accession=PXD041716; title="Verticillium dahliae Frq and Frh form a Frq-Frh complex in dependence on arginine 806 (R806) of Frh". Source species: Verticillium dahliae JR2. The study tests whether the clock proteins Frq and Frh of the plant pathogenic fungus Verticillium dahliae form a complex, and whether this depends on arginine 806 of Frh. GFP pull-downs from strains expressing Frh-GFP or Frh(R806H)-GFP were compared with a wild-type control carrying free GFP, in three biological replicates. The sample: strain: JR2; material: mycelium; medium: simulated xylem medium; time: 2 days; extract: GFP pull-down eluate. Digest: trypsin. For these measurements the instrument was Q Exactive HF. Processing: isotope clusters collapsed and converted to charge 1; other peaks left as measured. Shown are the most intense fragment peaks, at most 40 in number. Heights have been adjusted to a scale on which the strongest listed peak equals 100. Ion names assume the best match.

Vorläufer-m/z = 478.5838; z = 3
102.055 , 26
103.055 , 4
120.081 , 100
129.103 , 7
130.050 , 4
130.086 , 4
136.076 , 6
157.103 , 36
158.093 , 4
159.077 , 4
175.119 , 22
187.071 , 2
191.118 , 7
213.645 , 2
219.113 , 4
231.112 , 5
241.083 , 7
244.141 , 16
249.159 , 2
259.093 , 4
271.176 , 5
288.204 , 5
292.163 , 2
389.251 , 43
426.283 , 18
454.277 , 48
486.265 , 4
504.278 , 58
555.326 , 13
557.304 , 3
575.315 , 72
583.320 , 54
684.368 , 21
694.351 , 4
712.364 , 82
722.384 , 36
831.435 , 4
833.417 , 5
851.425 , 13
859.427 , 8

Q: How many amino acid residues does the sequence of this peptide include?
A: The peptide has 12 residues.

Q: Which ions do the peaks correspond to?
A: 175.119 y1, 288.204 y2, 389.251 y3, 504.278 y4, 575.315 y5, 722.384 y6, 851.425 y7, 244.141 b2, 454.277 b4, 583.320 b5, 292.163 b5^2, 712.364 b6, 859.427 b7, 158.093 y1-17, 271.176 y2-17, 486.265 y4-18, 557.304 y5-18, 833.417 y7-18, 694.351 b6-18, 426.283 a4, 555.326 a5, 684.368 a6, 831.435 a7, 159.077 internal-AD-28, 187.071 internal-AD, 191.118 internal-FA-28, 219.113 internal-FA, 241.083 internal-EE-18, 259.093 internal-EE, 102.055 E immonium, 120.081 F immonium

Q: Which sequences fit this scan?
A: RSPLEEFADTLR
Probability correct: 99%

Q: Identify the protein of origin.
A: Small ribosomal subunit protein uS5 (BJF96_g712, A0A2J8FMG1), residues 245 to 256.

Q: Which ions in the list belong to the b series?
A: b2, b4, b5, b6 and b7.

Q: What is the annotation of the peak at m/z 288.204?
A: The peak at m/z 288.204 comes from y2, that is, the last 2 residues (LR), charge 1+.

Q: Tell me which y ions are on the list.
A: y1, y2, y3, y4, y5, y6 and y7.